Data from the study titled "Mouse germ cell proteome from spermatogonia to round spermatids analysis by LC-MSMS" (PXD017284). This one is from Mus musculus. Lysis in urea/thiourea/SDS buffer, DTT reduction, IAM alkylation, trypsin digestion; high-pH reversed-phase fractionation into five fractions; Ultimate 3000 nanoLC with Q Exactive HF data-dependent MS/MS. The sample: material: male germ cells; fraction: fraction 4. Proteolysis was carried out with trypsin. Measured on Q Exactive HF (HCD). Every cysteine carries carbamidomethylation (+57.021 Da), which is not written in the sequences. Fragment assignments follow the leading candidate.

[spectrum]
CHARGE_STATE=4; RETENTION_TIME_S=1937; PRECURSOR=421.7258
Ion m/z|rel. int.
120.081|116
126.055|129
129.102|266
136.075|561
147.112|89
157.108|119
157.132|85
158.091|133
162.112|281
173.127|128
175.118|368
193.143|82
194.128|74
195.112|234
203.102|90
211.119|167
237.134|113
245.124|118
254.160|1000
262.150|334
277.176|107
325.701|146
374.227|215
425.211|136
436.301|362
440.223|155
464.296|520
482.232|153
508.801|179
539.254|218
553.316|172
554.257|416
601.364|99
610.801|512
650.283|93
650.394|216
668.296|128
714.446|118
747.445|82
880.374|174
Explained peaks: 175.118 = y1, 262.150 = y2, 425.211 = y3, 482.232 = y4, 539.254 = y5, 668.296 = y6, 880.374 = y8, 554.257 = y10++, 610.801 = y11++, 254.160 = b2, 464.296 = b4, 508.801 = b9++, 157.108 = y1-H2O, 158.091 = y1-NH3, 245.124 = y2-NH3, 650.283 = y6-H2O, 237.134 = b2-NH3, 436.301 = a4, 195.112 = internal PP, 440.223 = internal ARPD, 136.075 = immonium Y
Plausible peptides:
  RPPLLARPDEGGYSR | firm
Modified residues: none | Calculated mass: 1682.8853 Da | Precursor mass error: -6.6 ppm | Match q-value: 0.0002 | Protein match: Periphilin-1 (Pphln1, Q8K2H1) | Position in protein: 51-65 | Protein's organism: Mus musculus | Precursor neutral mass: 1682.874 Da